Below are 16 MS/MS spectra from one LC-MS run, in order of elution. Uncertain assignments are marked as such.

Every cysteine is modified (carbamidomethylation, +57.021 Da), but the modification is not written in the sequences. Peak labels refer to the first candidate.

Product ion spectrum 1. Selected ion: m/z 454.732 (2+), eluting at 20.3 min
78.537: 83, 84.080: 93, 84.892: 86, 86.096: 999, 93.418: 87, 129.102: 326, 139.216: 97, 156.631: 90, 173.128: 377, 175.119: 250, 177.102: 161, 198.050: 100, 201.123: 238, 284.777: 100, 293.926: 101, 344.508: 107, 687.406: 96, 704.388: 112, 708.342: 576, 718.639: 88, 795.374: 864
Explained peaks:
y1 +R	175.12
y6	708.34
y7 +S	795.37
b2 +LS	201.12
a2	173.13
imm. L/I	86.10
Best candidate: LSGANQYR
Conf.: fairly high, 90%
Other possibilities: -
PTMs: none
Theoretical neutral mass: 907.4512 Da
Bond coverage: 3 of 7
Residues whose order the peaks leave open: G3-Y7

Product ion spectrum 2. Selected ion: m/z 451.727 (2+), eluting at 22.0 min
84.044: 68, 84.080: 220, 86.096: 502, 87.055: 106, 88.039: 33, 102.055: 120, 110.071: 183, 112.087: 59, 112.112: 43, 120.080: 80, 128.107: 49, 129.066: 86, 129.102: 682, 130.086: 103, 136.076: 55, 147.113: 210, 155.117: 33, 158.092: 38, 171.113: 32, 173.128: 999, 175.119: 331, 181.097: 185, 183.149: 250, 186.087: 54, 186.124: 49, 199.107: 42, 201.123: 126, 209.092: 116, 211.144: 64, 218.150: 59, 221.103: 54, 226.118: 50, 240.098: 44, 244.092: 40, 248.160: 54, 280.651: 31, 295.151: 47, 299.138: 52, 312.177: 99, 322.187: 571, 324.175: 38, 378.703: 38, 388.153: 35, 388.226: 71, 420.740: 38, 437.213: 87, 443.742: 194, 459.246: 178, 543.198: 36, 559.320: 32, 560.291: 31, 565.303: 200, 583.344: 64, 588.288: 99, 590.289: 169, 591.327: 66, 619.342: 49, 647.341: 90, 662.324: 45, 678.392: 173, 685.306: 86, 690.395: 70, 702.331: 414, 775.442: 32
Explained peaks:
y1 +R	175.12
y2 +H	312.18
y3 +F	459.25
y4 +E	588.29
y5 +N	702.33
b2 +SL	201.12
y1-NH3	158.09
y2-NH3	295.15
y5-NH3	685.31
a2	173.13
imm. E-H2O	84.04
imm. L/I	86.10
imm. N	87.06
imm. E	102.06
imm. H	110.07
imm. R-NH3	112.09
imm. F	120.08
Best candidate: SLNEFHR
Conf.: high, 99%
Other possibilities: -
PTMs: none
Theoretical neutral mass: 901.4406 Da
Bond coverage: 5 of 6
Protein match: 4-hydroxy-3-methylbut-2-enyl diphosphate reductase (ispH, A0A0S3UGF2)
Residues whose order the peaks leave open: S1-L2

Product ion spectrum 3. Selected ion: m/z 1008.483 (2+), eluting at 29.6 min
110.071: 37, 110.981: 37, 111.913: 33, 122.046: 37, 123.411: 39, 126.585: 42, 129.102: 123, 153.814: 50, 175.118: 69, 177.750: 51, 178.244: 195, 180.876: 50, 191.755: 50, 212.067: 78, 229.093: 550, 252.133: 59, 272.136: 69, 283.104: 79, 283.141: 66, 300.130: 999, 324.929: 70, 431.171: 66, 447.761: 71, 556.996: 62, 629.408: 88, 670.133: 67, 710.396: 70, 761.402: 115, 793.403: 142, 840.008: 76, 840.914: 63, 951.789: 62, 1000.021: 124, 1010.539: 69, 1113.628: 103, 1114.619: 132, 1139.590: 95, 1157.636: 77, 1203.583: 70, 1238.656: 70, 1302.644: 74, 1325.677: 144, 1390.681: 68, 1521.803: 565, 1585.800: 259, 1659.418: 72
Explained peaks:
y1 +R	175.12
y10	1203.58
y11 +V	1302.64
y14 +PVS	1585.80
y14++	793.40
b2 +NN	229.09
b3 +A	300.13
b4 +M	431.17
y6-CH4SO	710.40
y9-CH4SO	1010.54
y11-CH4SO	1238.66
y12-CH4SO	1325.68
y14-CH4SO	1521.80
y14-CH4SO++	761.40
b2-NH3	212.07
b3-NH3	283.10
a3	272.14
imm. H	110.07
Best candidate: NNAMPVSVETAQHTTIM[Oxidation]R
Conf.: fairly high, 90%
Other possibilities: -
PTMs: oxidation on M17
Theoretical neutral mass: 2014.9564 Da
Bond coverage: 6 of 17
Residues whose order the peaks leave open: P5-S7, E9-M17

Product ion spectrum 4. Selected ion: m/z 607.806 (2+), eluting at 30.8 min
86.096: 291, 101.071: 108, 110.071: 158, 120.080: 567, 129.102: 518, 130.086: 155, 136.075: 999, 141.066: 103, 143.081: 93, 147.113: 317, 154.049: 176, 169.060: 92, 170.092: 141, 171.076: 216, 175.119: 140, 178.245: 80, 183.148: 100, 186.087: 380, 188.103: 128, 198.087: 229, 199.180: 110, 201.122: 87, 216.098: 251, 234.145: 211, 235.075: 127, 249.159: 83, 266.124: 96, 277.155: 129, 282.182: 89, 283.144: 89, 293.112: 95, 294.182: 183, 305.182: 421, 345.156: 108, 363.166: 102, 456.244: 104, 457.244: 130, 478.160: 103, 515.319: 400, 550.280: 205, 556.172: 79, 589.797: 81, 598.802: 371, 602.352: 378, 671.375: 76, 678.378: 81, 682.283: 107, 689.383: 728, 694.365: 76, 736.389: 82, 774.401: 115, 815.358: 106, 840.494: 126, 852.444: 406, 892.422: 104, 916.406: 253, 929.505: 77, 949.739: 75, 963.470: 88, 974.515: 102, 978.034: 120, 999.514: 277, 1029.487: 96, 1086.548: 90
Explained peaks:
y1 +K	147.11
y2 +S	234.15
y3 +A	305.18
y5 +PI	515.32
y6 +S	602.35
y7 +S	689.38
y8 +Y	852.44
y9 +F	999.51
y10 +S	1086.55
b2 +QS	216.10
b3 +F	363.17
y1-H2O	129.10
y1-NH3	130.09
y5-H2O++	249.16
y7-H2O	671.38
b2-H2O	198.09
b3-H2O	345.16
b6-H2O	682.28
b8-H2O	892.42
a1	101.07
a2	188.10
precursor-H2O++	598.80
int. PIA	282.18
imm. L/I	86.10
imm. F	120.08
imm. Y	136.08
Best candidate: QSFYSSPIASK
Conf.: high, 99%
Other possibilities: -
PTMs: none
Theoretical neutral mass: 1213.5979 Da
Bond coverage: 9 of 10
Residues whose order the peaks leave open: P7-I8
Likely co-fragmented peptide: ANLTEDNFYK/2 at m/z 607.79, with b2 186.09, y3 457.24, y6 815.36, y7 916.41, y8 1029.49

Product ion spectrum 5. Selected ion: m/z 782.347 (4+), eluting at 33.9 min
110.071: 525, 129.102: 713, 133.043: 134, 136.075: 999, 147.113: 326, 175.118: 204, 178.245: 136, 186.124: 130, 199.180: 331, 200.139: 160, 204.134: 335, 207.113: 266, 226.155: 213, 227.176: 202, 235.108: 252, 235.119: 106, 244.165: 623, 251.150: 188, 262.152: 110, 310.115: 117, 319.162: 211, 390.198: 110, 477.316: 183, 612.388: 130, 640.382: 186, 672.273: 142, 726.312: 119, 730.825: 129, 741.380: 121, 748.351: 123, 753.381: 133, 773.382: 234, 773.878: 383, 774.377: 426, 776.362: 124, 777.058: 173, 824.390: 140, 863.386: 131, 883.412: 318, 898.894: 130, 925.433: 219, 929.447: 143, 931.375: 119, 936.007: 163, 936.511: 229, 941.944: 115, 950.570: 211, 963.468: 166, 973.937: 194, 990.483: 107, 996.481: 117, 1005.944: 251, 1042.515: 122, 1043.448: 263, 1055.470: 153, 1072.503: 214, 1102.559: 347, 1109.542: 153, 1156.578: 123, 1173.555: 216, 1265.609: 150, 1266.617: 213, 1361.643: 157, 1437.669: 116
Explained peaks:
y1 +K	147.11
y2 +P	244.17
y7	883.41
y8 +C	1043.45
y15++	931.38
b2 +LL	227.18
b4 +LH	477.32
b5 +Y	640.38
b9	1102.56
b10 +Y	1265.61
y1-H2O	129.10
y2-H2O	226.16
y5-NH3++	319.16
a2	199.18
a5	612.39
int. PKDNCG	672.27
imm. H	110.07
imm. C(cam)	133.04
imm. Y	136.08
b10 13C	1266.62
Best candidate: LLLHYFGEEYPKDNCGM[Oxidation]CDNCLHPK
Conf.: fairly high, 90%
Other possibilities: -
PTMs: oxidation on M17
Theoretical neutral mass: 3125.3504 Da
Bond coverage: 9 of 24
Residues whose order the peaks leave open: L3-H4, F6-E9, P11-M17, D19-H23

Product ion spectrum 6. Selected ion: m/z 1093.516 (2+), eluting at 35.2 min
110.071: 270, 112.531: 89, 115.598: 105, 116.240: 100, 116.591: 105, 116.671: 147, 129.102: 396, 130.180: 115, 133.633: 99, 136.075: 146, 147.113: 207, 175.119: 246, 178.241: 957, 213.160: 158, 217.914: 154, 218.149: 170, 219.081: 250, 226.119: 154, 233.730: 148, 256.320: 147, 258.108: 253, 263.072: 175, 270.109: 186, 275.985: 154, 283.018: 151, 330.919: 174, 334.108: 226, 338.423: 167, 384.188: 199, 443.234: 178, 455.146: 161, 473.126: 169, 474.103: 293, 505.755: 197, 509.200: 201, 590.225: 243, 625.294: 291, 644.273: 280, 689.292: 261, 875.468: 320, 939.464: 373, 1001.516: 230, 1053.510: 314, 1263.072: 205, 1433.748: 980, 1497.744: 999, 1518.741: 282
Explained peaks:
y1 +K	147.11
y8	939.46
y9 +N	1053.51
y13	1497.74
b3 +AGE	258.11
b6 +M[Oxidation]AN	590.23
b7 +V	689.29
y1-H2O	129.10
y8-CH4SO	875.47
y13-CH4SO	1433.75
b7-CH4SO	625.29
int. GEM[Oxidation]	334.11
Best candidate: AGEM[Oxidation]ANVPVTFNPTKDGM[Oxidation]FK
Conf.: fairly high, 90%
Other possibilities: -
PTMs: oxidation on M4 and oxidation on M18
Theoretical neutral mass: 2185.0184 Da
Bond coverage: 6 of 19
Residues whose order the peaks leave open: A1-E3, M4-N6, P8-F11, P13-F19

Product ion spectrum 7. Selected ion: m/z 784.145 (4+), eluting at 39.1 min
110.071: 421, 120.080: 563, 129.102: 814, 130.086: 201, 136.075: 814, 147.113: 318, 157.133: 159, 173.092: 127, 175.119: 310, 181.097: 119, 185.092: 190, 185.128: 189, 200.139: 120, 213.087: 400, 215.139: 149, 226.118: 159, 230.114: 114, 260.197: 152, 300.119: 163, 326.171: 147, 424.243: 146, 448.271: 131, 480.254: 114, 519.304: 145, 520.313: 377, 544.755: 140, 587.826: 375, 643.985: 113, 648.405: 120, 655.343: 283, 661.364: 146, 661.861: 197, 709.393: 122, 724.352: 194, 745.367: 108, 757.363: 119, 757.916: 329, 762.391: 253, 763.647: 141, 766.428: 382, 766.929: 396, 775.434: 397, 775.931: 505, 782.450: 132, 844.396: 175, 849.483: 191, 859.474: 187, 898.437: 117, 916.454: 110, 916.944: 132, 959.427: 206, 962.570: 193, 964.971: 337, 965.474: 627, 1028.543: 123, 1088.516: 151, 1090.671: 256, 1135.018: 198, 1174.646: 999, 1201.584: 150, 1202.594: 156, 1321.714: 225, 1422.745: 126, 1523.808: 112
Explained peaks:
y1 +K	147.11
y2 +L	260.20
y4 +PY	520.31
y5 +K	648.41
y7 +SN	849.48
y8 +L	962.57
y10 +PD	1174.65
y10++	587.83
y11 +F	1321.71
y11++	661.36
y13 +TT	1523.81
y1-H2O	129.10
y1-NH3	130.09
b11-NH3	1201.58
int. TAG	230.11
int. PDL	326.17
int. PDLSNK	655.34
imm. F	120.08
imm. Y	136.08
y11++ 13C	661.86
b11-NH3 13C	1202.59
Best candidate: NYKLENITAGNNDYTTFPDLSNKPYLK
Conf.: fairly high, 90%
Other possibilities: -
PTMs: none
Theoretical neutral mass: 3132.5404 Da
Bond coverage: 9 of 26
Protein match: Leucine-rich repeat domain-containing protein (D2S45_08450, A0A3R7W0H9)
Residues whose order the peaks leave open: N1-Y14, P18-D19, S21-N22, P24-Y25

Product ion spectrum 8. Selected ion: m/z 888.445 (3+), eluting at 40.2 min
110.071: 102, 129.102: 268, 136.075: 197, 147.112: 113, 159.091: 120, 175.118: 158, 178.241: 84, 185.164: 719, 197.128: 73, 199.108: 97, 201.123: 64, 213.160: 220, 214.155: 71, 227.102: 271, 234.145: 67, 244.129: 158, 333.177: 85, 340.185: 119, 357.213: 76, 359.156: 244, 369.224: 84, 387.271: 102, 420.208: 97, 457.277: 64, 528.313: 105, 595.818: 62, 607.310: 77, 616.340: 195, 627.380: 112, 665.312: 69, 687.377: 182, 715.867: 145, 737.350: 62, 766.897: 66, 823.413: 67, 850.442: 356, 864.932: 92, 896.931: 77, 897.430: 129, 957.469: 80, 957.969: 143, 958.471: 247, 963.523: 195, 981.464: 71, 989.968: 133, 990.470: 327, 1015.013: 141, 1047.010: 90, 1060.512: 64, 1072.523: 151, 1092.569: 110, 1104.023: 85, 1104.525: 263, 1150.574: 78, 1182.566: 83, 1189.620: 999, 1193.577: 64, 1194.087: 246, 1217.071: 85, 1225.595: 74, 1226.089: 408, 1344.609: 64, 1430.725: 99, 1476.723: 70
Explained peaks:
y1 +R	175.12
y3 +IV	387.27
y6 +GGD	616.34
y7 +A	687.38
y8 +Y	850.44
y9 +I	963.52
y10 +E	1092.57
y11 +P	1189.62
b4	457.28
b5 +A	528.31
b6 +V	627.38
b13-NH3	1344.61
b21-H2O++	1072.52
int. IPE	340.19
imm. Y	136.08
Best candidate: KNTIAVNNGM[Oxidation]QSSIPEIYAGGDIVR
Conf.: fairly high, 90%
Other possibilities: -
PTMs: oxidation on M10
Theoretical neutral mass: 2662.3385 Da
Bond coverage: 11 of 24
Protein match: Glutamate synthase (NADPH), homotetrameric (gltA, A0A2M8M717)
Residues whose order the peaks leave open: K1-I4, N7-I14, G20-D22, I23-V24
Likely co-fragmented peptide: LVSGVDIWM[Oxidation]NTPTRPLEASGTSGEK/3 at m/z 887.77, with y1 147.11, b2 213.16, y3 333.18, b4 357.21, y4 420.21, y7 665.31

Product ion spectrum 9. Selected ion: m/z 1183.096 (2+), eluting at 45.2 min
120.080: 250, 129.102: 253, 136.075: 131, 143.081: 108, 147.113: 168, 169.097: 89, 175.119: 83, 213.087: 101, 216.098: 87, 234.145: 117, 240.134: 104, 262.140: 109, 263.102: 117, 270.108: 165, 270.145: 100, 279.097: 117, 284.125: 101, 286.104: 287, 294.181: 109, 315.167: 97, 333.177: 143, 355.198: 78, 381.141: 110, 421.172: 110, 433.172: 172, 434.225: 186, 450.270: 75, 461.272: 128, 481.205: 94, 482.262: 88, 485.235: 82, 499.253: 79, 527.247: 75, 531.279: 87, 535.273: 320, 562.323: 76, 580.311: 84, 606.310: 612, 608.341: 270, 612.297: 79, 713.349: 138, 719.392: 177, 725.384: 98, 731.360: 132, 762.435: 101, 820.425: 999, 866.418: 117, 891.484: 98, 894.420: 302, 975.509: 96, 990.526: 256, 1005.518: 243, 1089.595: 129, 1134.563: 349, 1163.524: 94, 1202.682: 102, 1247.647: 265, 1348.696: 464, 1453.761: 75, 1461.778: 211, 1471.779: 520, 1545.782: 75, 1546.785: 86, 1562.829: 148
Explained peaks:
y1 +K	147.11
y2 +F	294.18
y4 +GV	450.27
y6 +TG	608.34
y8 +PD	820.43
y10 +GL	990.53
y11 +V	1089.60
y12 +I	1202.68
y15 +PGD	1471.78
b5	531.28
b7 +EA	731.36
b8 +Y	894.42
b11 +PGD	1163.52
b15	1545.78
y1-H2O	129.10
y15-H2O	1453.76
b7-H2O	713.35
int. TGG	216.10
int. PGD	270.11
int. TGGV	315.17
int. YPGD	433.17
int. PGDIV	482.26
int. PDTGGV	527.25
imm. F	120.08
imm. Y	136.08
b15 13C	1546.79
Best candidate: KSTVDEAYPGDIVGLPDTGGVFK
Conf.: high, 99%
Other possibilities: -
PTMs: none
Theoretical neutral mass: 2364.1849 Da
Bond coverage: 11 of 22
Protein match: Peptide chain release factor 3 (prfC, A0A2M8TSS5)
Residues whose order the peaks leave open: K1-D5, E6-A7, P9-D11, G14-L15, P16-D17, T18-G19, G20-V21

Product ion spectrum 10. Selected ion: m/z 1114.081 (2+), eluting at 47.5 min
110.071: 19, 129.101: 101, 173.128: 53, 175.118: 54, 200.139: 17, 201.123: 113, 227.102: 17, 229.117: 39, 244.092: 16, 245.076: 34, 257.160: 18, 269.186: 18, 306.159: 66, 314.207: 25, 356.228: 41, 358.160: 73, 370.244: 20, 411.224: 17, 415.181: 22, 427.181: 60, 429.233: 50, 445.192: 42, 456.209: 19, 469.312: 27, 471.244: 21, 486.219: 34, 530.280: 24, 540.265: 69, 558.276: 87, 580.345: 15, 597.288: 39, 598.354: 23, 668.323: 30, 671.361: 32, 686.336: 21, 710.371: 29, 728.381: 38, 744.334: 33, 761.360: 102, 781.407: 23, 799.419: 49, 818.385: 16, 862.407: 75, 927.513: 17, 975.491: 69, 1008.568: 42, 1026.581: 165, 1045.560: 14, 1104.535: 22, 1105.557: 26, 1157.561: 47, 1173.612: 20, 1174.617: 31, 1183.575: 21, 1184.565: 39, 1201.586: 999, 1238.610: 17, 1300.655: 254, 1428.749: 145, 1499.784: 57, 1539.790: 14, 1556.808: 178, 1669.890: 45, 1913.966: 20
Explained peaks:
y1 +R	175.12
y2 +M	306.16
y6	761.36
y7 +T	862.41
y8 +I	975.49
y9 +E	1104.54
y10 +P	1201.59
y11 +V	1300.66
y12 +K	1428.75
y13 +A	1499.78
y14 +G	1556.81
y15 +L	1669.89
y17 +DE	1913.97
b2 +SL	201.12
b3 +I	314.21
b4 +D	429.23
b5 +E	558.28
b6 +L	671.36
b7 +G	728.38
b8 +A	799.42
b9 +K	927.51
b10 +V	1026.58
y6-NH3	744.33
y10-H2O	1183.58
y10-NH3	1184.57
y14-NH3	1539.79
b4-H2O	411.22
b5-H2O	540.27
b7-H2O	710.37
b8-H2O	781.41
b10-H2O	1008.57
a2	173.13
a5	530.28
int. AK	200.14
int. PE	227.10
int. ID	229.12
int. DE	245.08
int. GAK	257.16
int. GAKV	356.23
int. IDE	358.16
int. LGAK	370.24
int. DELG	415.18
int. PTQE	456.21
int. LIDE	471.24
Best candidate: SLIDELGAKVPEITPTQEMR
Conf.: high, 99%
Other possibilities: -
PTMs: none
Theoretical neutral mass: 2226.1566 Da
Bond coverage: 15 of 19
Residues whose order the peaks leave open: S1-L2, P15-E18

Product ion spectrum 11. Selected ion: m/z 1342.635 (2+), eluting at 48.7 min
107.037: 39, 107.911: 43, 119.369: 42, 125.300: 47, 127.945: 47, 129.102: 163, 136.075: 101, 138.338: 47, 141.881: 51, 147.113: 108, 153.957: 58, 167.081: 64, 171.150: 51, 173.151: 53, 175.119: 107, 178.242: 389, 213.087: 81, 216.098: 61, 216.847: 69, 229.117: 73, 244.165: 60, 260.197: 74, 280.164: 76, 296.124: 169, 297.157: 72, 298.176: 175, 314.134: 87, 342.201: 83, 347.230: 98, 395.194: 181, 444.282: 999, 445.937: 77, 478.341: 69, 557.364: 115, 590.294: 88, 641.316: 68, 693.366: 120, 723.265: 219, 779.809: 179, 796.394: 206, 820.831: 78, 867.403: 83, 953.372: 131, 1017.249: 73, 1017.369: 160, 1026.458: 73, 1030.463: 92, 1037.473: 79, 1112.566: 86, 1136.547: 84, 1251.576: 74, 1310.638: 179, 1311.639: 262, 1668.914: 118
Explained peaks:
y1 +K	147.11
y2 +L	260.20
y3 +S	347.23
y4 +P	444.28
y5 +I	557.36
b9	1017.37
b13++	723.27
b14++ +L	779.81
y1-H2O	129.10
b9-CH4SO	953.37
b15-NH3++	820.83
precursor-CH4SO++	1310.64
int. IPS-H2O	280.16
int. PES-H2O	296.12
int. IPS	298.18
int. PES	314.13
int. LVE	342.20
int. PESDLV	641.32
Best candidate: NGMM[Oxidation]CVGHNPESDLVEIVEIPSLK
Conf.: low, 55%
Other possibilities: NGM[Oxidation]MCVGHNPESDLVEIVEIPSLK, very low, 35%
Localization is not certain.
Protein match: CTP synthase (pyrG, A0A2D3L8D3)

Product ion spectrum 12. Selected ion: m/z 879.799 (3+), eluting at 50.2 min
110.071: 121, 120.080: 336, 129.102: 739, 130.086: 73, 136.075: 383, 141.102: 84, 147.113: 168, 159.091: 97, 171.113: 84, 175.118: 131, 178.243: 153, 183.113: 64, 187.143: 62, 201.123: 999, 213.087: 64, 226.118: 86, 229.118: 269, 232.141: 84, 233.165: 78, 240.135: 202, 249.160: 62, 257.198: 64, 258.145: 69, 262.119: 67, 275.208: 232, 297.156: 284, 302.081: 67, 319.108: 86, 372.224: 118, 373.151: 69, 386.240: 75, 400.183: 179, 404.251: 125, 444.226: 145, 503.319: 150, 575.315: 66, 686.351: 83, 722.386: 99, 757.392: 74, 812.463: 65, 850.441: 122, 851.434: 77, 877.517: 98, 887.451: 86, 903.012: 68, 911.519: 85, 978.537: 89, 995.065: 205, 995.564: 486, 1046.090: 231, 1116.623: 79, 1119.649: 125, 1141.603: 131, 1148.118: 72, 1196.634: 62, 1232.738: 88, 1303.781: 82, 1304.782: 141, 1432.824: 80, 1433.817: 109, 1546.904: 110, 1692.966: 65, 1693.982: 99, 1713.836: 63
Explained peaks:
y1 +R	175.12
y2 +G	232.14
y5 +LTE	575.32
y6 +F	722.39
y7 +Q	850.44
y8 +K	978.54
y9 +Y	1141.60
b7	812.46
y4-H2O	444.23
b3-H2O++	141.10
imm. F	120.08
imm. Y	136.08
imm. W	159.09
Best candidate: KLGEWVVINTNELYKQFLTEGR
Conf.: fairly high, 90%
Other possibilities: -
PTMs: none
Theoretical neutral mass: 2636.3962 Da
Bond coverage: 8 of 21
Residues whose order the peaks leave open: K1-V7, I8-L13, L18-E20
Likely co-fragmented peptide: DLNGM[Oxidation]TPAQFLEALNKNFIVEKK/3 at m/z 879.46, with y1 147.11, b2 229.12, y2 275.21, b4 400.18, y3 404.25, y4 503.32, y7 877.52, y9 1119.65, y10 1232.74, y11 1303.78, y12 1432.82, y14 1692.97

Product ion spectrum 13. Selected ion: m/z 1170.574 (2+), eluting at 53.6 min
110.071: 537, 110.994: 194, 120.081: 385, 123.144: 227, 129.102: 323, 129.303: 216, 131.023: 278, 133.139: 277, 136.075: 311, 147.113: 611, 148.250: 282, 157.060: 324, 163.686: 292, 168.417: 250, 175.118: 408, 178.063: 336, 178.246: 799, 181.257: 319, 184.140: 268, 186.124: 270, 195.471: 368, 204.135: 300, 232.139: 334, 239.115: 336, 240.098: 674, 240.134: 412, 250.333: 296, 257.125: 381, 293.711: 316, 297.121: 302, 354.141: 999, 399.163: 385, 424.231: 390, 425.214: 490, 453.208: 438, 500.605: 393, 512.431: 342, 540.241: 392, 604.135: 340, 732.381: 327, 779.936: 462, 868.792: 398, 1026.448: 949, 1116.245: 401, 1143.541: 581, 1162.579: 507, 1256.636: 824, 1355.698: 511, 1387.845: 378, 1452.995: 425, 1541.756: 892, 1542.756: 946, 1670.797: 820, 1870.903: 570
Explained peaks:
y1 +R	175.12
y2 +G	232.14
y10	1143.54
y11 +L	1256.64
y12 +V	1355.70
y14 +GE	1541.76
y15 +E	1670.80
y17 +SI	1870.90
b2 +QQ	257.13
b2-H2O	239.12
b2-NH3	240.10
b3-NH3	354.14
b4-NH3	453.21
b5-NH3	540.24
imm. F	120.08
imm. Y	136.08
y14 13C	1542.76
Best candidate: QQNVSIEGEVLFEGNYSLTGR
Conf.: fairly high, 90%
Other possibilities: -
PTMs: none
Theoretical neutral mass: 2339.1394 Da
Bond coverage: 9 of 20
Residues whose order the peaks leave open: N3-V4, S5-I6, G8-E9, F12-T19

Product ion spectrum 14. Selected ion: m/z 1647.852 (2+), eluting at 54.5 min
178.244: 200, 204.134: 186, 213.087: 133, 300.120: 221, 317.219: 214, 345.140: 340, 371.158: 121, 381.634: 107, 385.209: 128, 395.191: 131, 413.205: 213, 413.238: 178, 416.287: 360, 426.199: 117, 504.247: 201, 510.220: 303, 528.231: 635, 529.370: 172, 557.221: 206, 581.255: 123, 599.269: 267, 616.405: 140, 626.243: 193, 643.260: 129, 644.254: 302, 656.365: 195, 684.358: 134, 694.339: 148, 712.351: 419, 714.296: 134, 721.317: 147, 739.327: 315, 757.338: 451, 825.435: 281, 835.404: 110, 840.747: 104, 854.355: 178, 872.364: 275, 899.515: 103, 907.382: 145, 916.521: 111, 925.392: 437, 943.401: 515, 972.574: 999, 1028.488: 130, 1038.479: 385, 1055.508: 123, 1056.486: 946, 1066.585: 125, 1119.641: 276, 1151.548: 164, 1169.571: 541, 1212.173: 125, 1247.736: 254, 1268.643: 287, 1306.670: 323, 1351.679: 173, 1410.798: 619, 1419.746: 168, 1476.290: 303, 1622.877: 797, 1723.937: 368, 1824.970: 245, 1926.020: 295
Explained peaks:
y2 +GK	204.13
y3 +I	317.22
y4 +V	416.29
y5 +I	529.37
y6 +S	616.41
y10	972.57
y11 +F	1119.64
y12 +K	1247.74
y13 +Y	1410.80
y15 +PD	1622.88
y16 +T	1723.94
y17 +T	1824.97
y18 +T	1926.02
y23++	1212.17
b4	345.14
b6 +PD	557.22
b7 +S	644.25
b8 +I	757.34
b9 +D	872.36
b10 +A	943.40
b11 +L	1056.49
b12 +I	1169.57
b13 +V	1268.64
b7-H2O	626.24
b8-H2O	739.33
b9-H2O	854.36
b10-H2O	925.39
b11-H2O	1038.48
b14-H2O	1351.68
a11	1028.49
int. DP	213.09
int. PDS	300.12
int. PDSI	413.21
int. IDAL	413.24
int. PDYK	504.25
int. PDSID	528.23
int. PDSIDA	599.27
Best candidate: TGADPDSIDALIVTTTTPDYKFPSTASIVIGK
Conf.: high, 99%
Other possibilities: -
PTMs: none
Theoretical neutral mass: 3293.6919 Da
Bond coverage: 22 of 31
Protein match: Beta-ketoacyl-[acyl-carrier-protein] synthase III (fabH, A0A2A6EH02)
Residues whose order the peaks leave open: T1-D4, P5-D6, P18-D19, P23-A26, G31-K32

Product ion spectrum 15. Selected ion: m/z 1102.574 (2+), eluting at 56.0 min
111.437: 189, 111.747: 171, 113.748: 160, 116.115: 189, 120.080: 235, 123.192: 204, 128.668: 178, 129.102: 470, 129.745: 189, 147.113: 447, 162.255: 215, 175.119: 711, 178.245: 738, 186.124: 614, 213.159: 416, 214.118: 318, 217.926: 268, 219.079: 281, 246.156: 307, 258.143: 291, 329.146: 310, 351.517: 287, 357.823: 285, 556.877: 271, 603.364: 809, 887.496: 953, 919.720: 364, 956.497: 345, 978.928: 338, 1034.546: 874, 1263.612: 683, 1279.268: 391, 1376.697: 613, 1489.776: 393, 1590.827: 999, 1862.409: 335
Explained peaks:
y1 +R	175.12
y2 +A	246.16
y5 +PFI	603.36
y9	1034.55
y11 +ND	1263.61
y12 +L	1376.70
y13 +L	1489.78
y14 +T	1590.83
b2 +NV	214.12
b3 +D	329.15
a2	186.12
imm. F	120.08
Best candidate: NVDATLTLLNDGCTIPFIAR
Conf.: high, 99%
Other possibilities: -
PTMs: only the fixed ones
Theoretical neutral mass: 2203.1307 Da
Bond coverage: 10 of 19
Residues whose order the peaks leave open: N1-V2, A4-L6, N10-D11, G12-I15, P16-I18

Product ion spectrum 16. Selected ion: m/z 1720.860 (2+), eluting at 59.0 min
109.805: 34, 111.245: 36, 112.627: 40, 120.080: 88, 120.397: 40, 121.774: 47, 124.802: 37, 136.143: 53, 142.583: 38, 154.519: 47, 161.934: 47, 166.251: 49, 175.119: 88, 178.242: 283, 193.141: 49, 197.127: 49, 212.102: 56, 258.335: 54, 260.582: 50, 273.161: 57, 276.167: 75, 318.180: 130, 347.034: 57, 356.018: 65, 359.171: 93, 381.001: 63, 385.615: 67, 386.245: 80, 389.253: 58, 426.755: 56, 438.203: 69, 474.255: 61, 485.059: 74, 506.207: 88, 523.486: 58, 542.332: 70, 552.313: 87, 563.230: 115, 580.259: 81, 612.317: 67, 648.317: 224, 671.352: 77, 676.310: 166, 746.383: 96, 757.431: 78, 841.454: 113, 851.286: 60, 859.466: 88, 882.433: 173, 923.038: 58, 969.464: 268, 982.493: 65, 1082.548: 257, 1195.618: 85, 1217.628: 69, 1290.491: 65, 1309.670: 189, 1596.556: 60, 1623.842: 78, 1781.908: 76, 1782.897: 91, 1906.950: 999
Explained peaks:
y1 +R	175.12
y2 +T	276.17
y3 +L	389.25
y4 +Y	552.31
y7 +SNE	882.43
y8 +S	969.46
y9 +L	1082.55
y10 +I	1195.62
y11 +N	1309.67
y14 +NSI	1623.84
y17 +PGE	1906.95
b3 +GIF	318.18
b9	746.38
b10 +L	859.47
b13 +PNF	1217.63
b8-H2O	671.35
b10-H2O	841.45
int. PN	212.10
int. PNF	359.17
int. PNFM[Oxidation]	506.21
int. PNFM[Oxidation]G	563.23
int. PNFM[Oxidation]GI	676.31
imm. F	120.08
Best candidate: GIFVGSGAGLPNFM[Oxidation]GIPGENSINILSSNEYLTR
Conf.: fairly high, 90%
Other possibilities: -
PTMs: oxidation on M14
Theoretical neutral mass: 3439.7082 Da
Bond coverage: 15 of 32
Residues whose order the peaks leave open: G1-F3, V4-G9, P11-F13, M14-I16, P17-E19, N20-I22, S27-E29

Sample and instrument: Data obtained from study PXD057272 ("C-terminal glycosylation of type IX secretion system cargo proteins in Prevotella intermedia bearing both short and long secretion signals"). Sample from Prevotella intermedia ATCC 25611 = DSM 20706. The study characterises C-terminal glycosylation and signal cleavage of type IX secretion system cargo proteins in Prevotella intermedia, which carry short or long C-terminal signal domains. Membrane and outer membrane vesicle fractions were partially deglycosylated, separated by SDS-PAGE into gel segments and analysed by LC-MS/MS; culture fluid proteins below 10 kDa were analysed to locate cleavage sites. Sample details: strain: ATCC 25611; medium: brain-heart infusion and tryptic soy broth with hemin, vitamin K and cysteine; time: 24 h growth. Digestion enzyme: trypsin. Mass spectrometer used: Orbitrap Fusion Lumos.